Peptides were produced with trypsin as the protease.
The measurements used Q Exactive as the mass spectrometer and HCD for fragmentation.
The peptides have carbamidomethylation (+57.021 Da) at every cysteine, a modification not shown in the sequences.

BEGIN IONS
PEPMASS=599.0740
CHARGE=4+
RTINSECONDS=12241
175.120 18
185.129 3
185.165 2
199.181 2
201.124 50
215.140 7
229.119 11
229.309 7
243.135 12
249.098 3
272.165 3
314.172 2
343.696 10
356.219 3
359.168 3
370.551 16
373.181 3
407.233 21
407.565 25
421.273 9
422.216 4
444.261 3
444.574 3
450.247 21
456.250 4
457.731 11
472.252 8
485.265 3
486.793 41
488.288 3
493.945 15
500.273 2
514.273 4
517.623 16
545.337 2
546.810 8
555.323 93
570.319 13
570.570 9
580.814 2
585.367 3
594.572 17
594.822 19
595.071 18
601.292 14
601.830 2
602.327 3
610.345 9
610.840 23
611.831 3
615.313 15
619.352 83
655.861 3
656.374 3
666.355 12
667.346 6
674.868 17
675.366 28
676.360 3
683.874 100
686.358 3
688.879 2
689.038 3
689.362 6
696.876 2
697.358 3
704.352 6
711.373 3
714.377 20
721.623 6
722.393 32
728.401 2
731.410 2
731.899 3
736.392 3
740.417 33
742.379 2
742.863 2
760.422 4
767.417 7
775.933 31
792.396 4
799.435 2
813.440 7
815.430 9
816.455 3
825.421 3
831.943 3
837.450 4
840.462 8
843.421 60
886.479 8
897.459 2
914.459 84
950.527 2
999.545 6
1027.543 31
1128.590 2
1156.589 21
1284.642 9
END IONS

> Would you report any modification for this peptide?
No, none to report.

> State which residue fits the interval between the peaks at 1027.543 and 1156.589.
That is a gap of 129.046, so it matches glutamate (E) (residue mass 129.043).

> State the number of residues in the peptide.
20 amino acid residues.

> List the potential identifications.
{"DITRDLEALEQHMNALRLVR": "firm"}

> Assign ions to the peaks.
175.120 is y1, 185.129 is internal AL, 201.124 is a2, 215.140 is internal IT, 229.119 is b2, 243.135 is internal LE, 314.172 is internal LEA, 370.551 is y9+++, 373.181 is internal TRD, 421.273 is y7++, 422.216 is b7++, 456.250 is y11+++, 457.731 is b8++, 486.793 is y8++, 493.945 is y12+++, 514.273 is b9++, 517.623 is y13+++, 546.810 is y9-NH3++, 555.323 is y9++, 570.319 is y19++++, 570.570 is y19++++ iso1, 594.572 is p-H2O++++, 594.822 is p-NH3++++, 595.071 is p-NH3++++ iso1, 601.292 is b5, 610.840 is y10-NH3++, 619.352 is y10++, 674.868 is y11-H2O++, 675.366 is y11-NH3++, 683.874 is y11++, 697.358 is b6-NH3, 714.377 is b6, 722.393 is y18+++, 731.410 is y12-H2O++, 731.899 is y12-NH3++, 740.417 is y12++, 767.417 is y13-NH3++, 775.933 is y13++, 815.430 is a7, 831.943 is y14-NH3++, 840.462 is y14++, 843.421 is b7, 914.459 is b8, 999.545 is a9, 1027.543 is b9, 1128.590 is a10, 1156.589 is b10, 1284.642 is b11